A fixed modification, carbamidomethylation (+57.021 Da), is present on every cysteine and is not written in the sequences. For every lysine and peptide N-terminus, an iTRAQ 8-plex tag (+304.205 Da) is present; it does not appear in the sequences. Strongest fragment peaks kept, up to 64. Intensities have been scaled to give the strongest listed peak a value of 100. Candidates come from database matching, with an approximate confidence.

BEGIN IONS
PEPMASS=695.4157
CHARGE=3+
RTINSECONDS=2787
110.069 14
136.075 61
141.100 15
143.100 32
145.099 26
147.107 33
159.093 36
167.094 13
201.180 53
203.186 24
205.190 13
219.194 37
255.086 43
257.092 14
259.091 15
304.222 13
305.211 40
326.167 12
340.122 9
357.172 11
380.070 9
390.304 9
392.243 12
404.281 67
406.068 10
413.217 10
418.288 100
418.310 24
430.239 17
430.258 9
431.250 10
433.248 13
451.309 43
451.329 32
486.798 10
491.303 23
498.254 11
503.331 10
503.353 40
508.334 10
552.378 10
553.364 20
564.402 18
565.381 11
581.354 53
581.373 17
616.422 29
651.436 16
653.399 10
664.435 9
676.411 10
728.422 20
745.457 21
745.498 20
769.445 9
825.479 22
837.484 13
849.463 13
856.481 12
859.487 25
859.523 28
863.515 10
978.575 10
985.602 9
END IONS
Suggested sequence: VVLENLSSLSSSLK (highly likely)
Modified residues: only the fixed ones
Monoisotopic mass: 2083.2350 Da
Mass error: -4.7 ppm
Backbone bonds with an ion: 5 of 13
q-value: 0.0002
Precursor neutral mass: 2083.225 Da
Order taken from the database: L3-N5, L6-S11, L13-K14
Explained peaks: 564.40 is y2 +LK | 651.44 is y3 +S | 404.28 is b1 +V | 503.35 is b2 +V | 859.52 is b5 +LEN | 305.21 is cleaved tag

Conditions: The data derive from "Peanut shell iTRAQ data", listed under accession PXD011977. The biological source of the sample is Arachis hypogaea. Sample conditions: run type: fraction series; material: shell; extract: high-pH reversed-phase peptide fraction; itraq channels: mixed treatment conditions. Proteolysis: trypsin. The mass spectrometer was TripleTOF 5600.